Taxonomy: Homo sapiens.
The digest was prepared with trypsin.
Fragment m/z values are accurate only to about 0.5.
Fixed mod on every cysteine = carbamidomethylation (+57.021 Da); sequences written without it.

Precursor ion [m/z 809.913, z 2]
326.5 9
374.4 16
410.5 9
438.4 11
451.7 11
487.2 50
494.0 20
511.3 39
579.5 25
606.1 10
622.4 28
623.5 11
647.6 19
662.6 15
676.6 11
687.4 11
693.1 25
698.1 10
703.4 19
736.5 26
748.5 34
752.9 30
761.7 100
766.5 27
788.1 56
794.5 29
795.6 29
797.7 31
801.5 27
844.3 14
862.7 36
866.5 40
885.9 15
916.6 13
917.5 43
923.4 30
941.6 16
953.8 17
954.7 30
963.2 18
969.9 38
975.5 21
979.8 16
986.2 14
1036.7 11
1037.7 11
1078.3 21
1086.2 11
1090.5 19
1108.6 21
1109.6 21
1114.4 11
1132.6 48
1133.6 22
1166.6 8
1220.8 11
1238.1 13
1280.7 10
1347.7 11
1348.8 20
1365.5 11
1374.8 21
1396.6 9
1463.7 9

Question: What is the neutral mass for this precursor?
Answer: It comes to 1617.811 Da, via (m/z − 1.00728) × 2.

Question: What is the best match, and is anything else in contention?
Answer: [Delta:H(2)C(2)]-ARQEELYSELQAR
Match probability: 85%

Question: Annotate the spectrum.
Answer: {"761.7": "y12(2+)", "487.2": "y4", "1132.6": "b9", "866.5": "y7", "511.3": "b4", "622.4": "b5-H2O", "736.5": "b6-NH3", "1133.6": "b9 M+1", "1108.6": "y9", "703.4": "y6", "374.4": "y3", "916.6": "b7", "623.5": "b5-H2O M+1", "1347.7": "y11-H2O", "687.4": "b11(2+)"}

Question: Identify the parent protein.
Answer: Plectin (PLEC, Q15149), residues 3356 to 3368.